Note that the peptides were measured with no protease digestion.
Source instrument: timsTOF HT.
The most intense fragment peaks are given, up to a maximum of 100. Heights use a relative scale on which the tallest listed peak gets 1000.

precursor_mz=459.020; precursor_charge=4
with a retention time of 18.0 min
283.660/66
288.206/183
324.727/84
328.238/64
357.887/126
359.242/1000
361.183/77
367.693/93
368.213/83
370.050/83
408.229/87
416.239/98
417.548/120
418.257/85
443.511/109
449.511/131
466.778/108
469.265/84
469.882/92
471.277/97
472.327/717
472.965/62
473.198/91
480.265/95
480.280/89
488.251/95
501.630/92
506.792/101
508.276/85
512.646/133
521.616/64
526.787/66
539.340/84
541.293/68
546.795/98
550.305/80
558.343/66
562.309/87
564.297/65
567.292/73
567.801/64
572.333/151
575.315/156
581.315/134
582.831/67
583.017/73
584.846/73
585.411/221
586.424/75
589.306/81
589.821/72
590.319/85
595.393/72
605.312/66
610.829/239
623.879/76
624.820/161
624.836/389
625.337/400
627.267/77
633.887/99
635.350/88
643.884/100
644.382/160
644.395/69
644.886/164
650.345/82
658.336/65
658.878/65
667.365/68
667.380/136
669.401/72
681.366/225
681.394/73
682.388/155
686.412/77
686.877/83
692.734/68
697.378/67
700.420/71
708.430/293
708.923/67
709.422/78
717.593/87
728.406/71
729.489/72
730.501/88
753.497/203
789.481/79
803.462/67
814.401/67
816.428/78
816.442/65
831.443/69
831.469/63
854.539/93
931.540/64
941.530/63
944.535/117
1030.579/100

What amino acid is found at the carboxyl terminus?
R = arginine.

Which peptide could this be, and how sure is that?
1. SMAKKYNRTPALIALR 99%

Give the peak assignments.
288.206 = y2, 328.238 = internal-AKK, 359.242 = y3, 472.327 = y4, 562.309 = internal-KYNR, 585.411 = y5, 589.306 = b10^2, 624.836 = b11^2, 625.337 = b11^2 M+1, 644.382 = y11^2, 644.886 = y11^2 M+1, 681.366 = b12^2, 708.430 = y12^2, 753.497 = y7, 854.539 = y8

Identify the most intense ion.
The ion observed at m/z 359.242 is y3. It represents the last 3 residues (ALR), charge 1+.

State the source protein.
Aldo-keto reductase family 1 member C21 (Akr1c21, Q91WR5), residues 243 to 258 (shared; other genes: 2).